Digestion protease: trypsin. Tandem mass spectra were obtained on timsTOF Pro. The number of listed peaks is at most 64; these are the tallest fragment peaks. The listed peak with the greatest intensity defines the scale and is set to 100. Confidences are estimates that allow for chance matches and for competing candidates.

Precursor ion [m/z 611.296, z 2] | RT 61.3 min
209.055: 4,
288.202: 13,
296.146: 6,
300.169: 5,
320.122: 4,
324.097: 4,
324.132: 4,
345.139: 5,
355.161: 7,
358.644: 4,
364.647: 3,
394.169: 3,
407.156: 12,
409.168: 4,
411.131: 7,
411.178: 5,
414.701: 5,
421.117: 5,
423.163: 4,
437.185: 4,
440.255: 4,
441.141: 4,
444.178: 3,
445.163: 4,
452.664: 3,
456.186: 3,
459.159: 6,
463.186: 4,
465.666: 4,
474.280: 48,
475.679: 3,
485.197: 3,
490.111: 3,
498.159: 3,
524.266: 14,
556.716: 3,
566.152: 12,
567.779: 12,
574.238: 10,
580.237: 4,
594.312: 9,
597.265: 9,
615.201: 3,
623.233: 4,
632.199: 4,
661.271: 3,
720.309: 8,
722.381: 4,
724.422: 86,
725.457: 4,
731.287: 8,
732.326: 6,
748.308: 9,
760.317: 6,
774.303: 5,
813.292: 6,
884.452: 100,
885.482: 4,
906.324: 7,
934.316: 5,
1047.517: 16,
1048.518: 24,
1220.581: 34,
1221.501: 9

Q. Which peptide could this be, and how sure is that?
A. SSYC(cam)IHWIR, 99%

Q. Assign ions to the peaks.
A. y2 (288.202), int(WI) (300.169), b3-H2O (320.122), int(SYC(cam)) (411.131), int(C(cam)IH) (411.178), int(YC(cam)I) (437.185), y3 (474.280), b4 (498.159), y7++ (524.266), y8++ (567.779), int(YC(cam)IH) (574.238), y4-NH3 (594.312), a6 (720.309), y5 (724.422), b6 (748.308), y6 (884.452), y7 (1047.517)